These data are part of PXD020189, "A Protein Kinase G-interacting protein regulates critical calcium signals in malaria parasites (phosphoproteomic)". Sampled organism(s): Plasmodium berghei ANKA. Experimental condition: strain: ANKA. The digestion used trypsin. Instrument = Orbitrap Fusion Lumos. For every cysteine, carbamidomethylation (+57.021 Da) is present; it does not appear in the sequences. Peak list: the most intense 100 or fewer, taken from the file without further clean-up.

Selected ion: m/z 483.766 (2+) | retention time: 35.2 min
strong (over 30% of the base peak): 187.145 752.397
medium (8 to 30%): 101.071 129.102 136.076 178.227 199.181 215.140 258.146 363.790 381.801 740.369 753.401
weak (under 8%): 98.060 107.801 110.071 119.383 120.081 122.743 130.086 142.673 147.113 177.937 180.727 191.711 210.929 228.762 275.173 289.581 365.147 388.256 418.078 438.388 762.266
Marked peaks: {"147.113": "y1 +K", "275.173": "y2 +Q", "388.256": "y3 +I", "752.397": "y6 +YSN", "215.140": "b2 +TI", "129.102": "y1-H2O", "130.086": "y1-NH3", "258.146": "y2-NH3", "187.145": "a2", "365.147": "internal-YSN", "101.071": "immonium Q", "136.076": "immonium Y", "753.401": "y6 isotope"}
Rank 1: TIYSNIQK
Estimated confidence: 98%
Could also be: -
Chemical formula: C43H71N11O14 | Matched intensity: 63% | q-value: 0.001 | Neutral mass: 965.517 Da | Order taken from the database: T1-I2, Y3-N5